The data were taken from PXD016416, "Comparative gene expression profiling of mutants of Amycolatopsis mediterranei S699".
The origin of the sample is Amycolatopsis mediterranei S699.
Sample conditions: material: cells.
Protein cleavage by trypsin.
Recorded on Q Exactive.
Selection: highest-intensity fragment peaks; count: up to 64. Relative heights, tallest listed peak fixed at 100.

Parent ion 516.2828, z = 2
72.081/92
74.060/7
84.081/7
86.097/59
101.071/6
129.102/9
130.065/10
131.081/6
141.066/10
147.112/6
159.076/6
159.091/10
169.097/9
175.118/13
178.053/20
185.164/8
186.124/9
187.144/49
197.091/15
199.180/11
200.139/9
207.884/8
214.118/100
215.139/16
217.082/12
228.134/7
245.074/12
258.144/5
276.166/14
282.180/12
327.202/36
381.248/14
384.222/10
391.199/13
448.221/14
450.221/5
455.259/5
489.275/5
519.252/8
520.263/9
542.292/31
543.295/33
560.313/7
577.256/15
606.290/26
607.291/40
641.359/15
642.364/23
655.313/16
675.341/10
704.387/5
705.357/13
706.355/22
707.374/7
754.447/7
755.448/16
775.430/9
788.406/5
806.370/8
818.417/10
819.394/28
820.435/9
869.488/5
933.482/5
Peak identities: 147.112 = y1 +K | 391.199 = y3 +PM(+15.99) | 448.221 = y4 +G | 519.252 = y5 +A | 606.290 = y6 +S | 705.357 = y7 +V | 214.118 = b2 +VN | 327.202 = b3 +L | 641.359 = b7 | 129.102 = y1-18 | 384.222 = y4-64 | 455.259 = y5-64 | 542.292 = y6-64 | 754.447 = y8-64 | 197.091 = b2-17 | 186.124 = a2 | 258.144 = internal-VSA | 72.081 = imm V | 84.081 = imm K-17 | 86.097 = imm L/I
Top candidate: VNLVSAGPM(+15.99)K
Probability correct: 99%
Could also be: none in contention
Molecular formula: C44H78N12O14S
Monoisotopic mass: 1030.5481 Da
Backbone bonds with an ion: 7 of 9
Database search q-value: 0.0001
From protein: Enoyl-[acyl-carrier-protein] reductase [NADH] (RAM_25150, A0A9R0NZJ6)
Taxon: Amycolatopsis mediterranei
Measured neutral mass: 1030.551 Da